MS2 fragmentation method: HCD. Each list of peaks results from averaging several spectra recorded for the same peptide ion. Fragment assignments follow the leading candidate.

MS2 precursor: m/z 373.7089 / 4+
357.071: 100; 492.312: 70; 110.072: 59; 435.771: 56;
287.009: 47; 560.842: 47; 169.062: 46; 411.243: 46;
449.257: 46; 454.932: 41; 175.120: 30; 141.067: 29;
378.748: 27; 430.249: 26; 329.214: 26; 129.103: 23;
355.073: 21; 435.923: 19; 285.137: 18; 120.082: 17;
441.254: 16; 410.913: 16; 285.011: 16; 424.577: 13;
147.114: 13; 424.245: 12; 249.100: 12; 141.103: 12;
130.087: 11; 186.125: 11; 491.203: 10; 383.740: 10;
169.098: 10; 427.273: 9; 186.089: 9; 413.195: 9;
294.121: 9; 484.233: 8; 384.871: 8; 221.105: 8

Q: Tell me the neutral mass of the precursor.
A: The neutral mass is 1490.806 Da, from (m/z − 1.00728) × 4.

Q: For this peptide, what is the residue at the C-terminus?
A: The residue is arginine (R).

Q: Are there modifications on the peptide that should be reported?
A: No, none to report.

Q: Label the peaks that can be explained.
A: H immonium 110.072, b(2)-H2O 169.062, y(1) 175.120, internal GQ 186.089, y(5)++ 329.214, y(6)++ 378.748, y(7)++ 435.771, y(11)+++ 435.923, internal LNVN 441.254, y(12)+++ 454.932, b(5)-H2O 491.203, y(8)++ 492.312, y(9)++ 560.842

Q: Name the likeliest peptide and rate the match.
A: EGGQHLNVNVLRR (confidence 99%)